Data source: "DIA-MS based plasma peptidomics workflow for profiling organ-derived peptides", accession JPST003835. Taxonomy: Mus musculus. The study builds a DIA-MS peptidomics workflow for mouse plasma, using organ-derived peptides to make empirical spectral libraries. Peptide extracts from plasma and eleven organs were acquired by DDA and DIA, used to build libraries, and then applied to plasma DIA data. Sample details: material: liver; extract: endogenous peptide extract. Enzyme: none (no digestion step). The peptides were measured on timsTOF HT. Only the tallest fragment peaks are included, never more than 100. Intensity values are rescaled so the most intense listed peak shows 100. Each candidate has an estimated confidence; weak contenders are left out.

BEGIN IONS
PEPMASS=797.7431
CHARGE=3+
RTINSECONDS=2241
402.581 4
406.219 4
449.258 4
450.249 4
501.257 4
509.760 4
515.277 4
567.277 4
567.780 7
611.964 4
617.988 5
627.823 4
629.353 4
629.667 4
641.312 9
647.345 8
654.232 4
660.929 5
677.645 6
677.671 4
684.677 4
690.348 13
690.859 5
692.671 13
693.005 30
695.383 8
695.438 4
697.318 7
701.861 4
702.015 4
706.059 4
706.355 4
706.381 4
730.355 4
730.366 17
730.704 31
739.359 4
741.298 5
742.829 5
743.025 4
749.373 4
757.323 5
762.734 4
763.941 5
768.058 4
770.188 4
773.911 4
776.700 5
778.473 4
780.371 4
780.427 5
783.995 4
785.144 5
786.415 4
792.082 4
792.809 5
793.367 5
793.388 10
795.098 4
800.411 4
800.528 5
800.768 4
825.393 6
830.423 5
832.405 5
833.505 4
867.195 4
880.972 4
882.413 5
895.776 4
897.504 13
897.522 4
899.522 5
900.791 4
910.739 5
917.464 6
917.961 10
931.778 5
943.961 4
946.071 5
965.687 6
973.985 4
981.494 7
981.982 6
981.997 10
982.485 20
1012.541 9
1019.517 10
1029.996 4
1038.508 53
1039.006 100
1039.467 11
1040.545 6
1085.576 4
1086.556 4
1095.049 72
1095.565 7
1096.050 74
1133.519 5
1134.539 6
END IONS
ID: KIEFEGQSVDFVDPNKQNLIA
Est. probability: 99%
Formula: C107H167N27O35 | Monoisotopic mass: 2390.2118 Da | Precursor error: -1.8 ppm | Bond coverage: 10 of 20 | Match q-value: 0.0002 | Source protein: Carbamoyl-phosphate synthase [ammonia], mitochondrial (Cps1, Q8C196) | Residues: 182-202 | Residues whose order the peaks leave open: K1-E5, G6-Q7, S8-V9, F11-V12, P14-K16, I20-A21
Assignments:
897.522: y8
449.258: y8 2+
1012.541: y9
647.345: b5
832.405: b7
509.760: b9 2+
567.277: b10 2+
690.348: b12 2+
917.464: b16 2+
981.494: b17 2+
1038.508: b18 2+
1095.049: b19 2+
501.257: b9-NH3 2+
739.359: b13-NH3 2+
1029.996: b18-NH3 2+
1086.556: b19-NH3 2+
792.082: p-NH3 3+
695.383: int PNKQNL
917.961: b16 2+ M+1
981.997: b17 2+ M+1
1039.006: b18 2+ M+1